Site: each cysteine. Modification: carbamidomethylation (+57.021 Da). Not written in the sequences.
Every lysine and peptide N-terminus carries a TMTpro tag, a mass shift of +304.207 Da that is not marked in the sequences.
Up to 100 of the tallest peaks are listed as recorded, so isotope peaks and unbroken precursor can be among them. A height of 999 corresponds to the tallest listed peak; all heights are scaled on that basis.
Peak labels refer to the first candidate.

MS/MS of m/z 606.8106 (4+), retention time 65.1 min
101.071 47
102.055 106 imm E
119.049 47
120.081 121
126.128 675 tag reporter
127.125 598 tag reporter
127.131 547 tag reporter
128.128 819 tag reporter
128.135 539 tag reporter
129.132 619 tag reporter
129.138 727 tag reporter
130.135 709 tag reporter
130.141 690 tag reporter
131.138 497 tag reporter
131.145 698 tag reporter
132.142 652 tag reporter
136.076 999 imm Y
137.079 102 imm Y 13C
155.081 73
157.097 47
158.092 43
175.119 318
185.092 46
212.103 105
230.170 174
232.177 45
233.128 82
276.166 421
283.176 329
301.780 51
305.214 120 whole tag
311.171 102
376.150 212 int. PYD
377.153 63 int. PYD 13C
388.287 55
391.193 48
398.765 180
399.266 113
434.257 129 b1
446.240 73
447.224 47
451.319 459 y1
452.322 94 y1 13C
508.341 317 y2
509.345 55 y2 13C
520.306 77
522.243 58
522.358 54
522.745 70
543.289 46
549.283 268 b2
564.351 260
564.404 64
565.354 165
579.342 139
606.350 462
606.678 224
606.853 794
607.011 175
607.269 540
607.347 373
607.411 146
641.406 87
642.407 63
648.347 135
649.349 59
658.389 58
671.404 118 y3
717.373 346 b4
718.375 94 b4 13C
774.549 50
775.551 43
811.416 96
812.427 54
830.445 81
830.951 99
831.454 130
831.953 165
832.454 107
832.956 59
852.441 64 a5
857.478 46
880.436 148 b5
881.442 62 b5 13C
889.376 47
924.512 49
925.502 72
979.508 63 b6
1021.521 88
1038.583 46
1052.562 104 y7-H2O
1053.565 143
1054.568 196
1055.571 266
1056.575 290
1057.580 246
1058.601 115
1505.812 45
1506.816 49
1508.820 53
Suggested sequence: EDPAYVPYDVNGEYGK, probability 0.99
Formula: C98[13C]14H164N20[15N]4O35 | Calculated monoisotopic mass: 2423.2142 Da | Precursor mass error: -0.4 ppm | Intensity explained: 56% | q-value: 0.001

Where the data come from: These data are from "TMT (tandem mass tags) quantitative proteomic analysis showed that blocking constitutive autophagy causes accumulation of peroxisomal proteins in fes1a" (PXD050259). This sample is of Arabidopsis thaliana origin. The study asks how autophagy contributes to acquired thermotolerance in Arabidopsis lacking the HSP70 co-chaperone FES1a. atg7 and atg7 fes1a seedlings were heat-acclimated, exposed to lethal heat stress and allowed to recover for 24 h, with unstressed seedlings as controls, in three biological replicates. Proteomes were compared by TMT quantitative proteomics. Experimental condition: material: seedlings; medium: MS solid medium. Peptides were produced with trypsin as the protease. Fragmentation by HCD; spectra measured on Q Exactive HF.